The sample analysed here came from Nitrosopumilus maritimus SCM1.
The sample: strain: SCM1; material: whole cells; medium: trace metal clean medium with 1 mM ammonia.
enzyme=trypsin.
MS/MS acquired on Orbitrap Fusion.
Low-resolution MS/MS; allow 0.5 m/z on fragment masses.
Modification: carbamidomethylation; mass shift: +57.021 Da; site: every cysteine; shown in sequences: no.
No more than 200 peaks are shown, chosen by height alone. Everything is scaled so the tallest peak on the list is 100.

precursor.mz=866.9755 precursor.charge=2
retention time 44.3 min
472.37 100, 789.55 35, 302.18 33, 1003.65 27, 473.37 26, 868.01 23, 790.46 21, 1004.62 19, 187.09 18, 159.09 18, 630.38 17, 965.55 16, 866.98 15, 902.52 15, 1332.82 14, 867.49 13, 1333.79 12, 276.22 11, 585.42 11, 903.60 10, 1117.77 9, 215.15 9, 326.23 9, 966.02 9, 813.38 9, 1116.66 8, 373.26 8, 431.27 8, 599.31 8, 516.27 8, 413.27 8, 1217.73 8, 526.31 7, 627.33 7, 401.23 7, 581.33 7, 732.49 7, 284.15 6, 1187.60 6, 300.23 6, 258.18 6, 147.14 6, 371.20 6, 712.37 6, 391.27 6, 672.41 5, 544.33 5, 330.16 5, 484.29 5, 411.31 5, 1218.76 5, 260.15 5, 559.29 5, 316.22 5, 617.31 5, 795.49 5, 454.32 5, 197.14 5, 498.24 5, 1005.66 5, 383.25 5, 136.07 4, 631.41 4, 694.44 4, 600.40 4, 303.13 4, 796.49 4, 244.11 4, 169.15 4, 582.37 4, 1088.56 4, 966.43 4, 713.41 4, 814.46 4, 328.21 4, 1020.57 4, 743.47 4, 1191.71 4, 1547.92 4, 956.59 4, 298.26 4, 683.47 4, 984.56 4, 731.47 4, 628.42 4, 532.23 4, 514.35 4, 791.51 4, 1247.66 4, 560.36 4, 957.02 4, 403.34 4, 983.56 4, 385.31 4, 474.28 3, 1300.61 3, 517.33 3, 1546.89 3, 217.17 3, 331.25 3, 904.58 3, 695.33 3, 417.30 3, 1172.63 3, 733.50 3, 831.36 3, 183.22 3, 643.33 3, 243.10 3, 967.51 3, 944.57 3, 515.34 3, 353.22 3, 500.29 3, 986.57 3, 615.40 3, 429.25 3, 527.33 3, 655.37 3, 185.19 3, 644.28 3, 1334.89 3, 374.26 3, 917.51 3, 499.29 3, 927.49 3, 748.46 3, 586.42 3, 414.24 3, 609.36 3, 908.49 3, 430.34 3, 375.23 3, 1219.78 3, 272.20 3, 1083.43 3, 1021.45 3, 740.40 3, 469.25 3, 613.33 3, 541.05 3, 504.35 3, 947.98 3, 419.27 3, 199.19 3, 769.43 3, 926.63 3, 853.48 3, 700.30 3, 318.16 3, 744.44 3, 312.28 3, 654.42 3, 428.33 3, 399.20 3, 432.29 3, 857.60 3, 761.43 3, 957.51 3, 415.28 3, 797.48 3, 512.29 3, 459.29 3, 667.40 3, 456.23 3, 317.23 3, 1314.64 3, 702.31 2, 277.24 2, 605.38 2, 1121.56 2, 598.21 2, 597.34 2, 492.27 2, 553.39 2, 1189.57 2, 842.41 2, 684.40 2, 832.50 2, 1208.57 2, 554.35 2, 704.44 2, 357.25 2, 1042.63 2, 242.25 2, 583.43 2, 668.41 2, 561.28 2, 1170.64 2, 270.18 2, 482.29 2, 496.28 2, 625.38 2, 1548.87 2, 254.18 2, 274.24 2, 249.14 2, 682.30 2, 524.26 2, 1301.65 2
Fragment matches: y1 +K = 147.14, y2 +E = 276.22, y4 +PV = 472.37, y5 +I = 585.42, y6 +F = 732.49, y7 +G = 789.55, y8 +I = 902.52, y9 +T = 1003.65, y10 +L = 1116.66, y11 +T = 1217.73, y12 +D = 1332.82, y14 +DV = 1546.89, b2 +SV = 187.09, b3 +D = 302.18, b4 +V = 401.23, b5 +D = 516.27, b6 +T = 617.31, b9 +LTI = 944.57, y2-H2O = 258.18, y3-H2O = 357.25, y4-H2O = 454.32, y9-NH3 = 986.57, b2-H2O = 169.15, b3-H2O = 284.15, b4-H2O = 383.25, b5-H2O = 498.24, b6-H2O = 599.31, b7-H2O = 712.37, b8-H2O = 813.38, b10-H2O = 983.56, a2 = 159.09, a3 = 274.24, a4 = 373.26, y4 isotope = 473.37, b5 isotope = 517.33, y5 isotope = 586.42, y6 isotope = 733.50, y7 isotope = 790.46, b8-H2O isotope = 814.46, y8 isotope = 903.60, y9 isotope = 1004.62, y11 isotope = 1218.76, y12 isotope = 1333.79, y14 isotope = 1547.92
Possible peptides:
#1 SVDVDTLTIGFIPVEK	99%
PTMs: none
Backbone bonds with an ion: 13 of 15
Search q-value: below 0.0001
Protein: Phosphonate ABC transporter, periplasmic phosphonate-binding protein (Nmar_0875, A9A1D6)
Location: 75-90
Neutral mass: 1731.936 Da
Residues the ladder does not order: S1-V2, P13-V14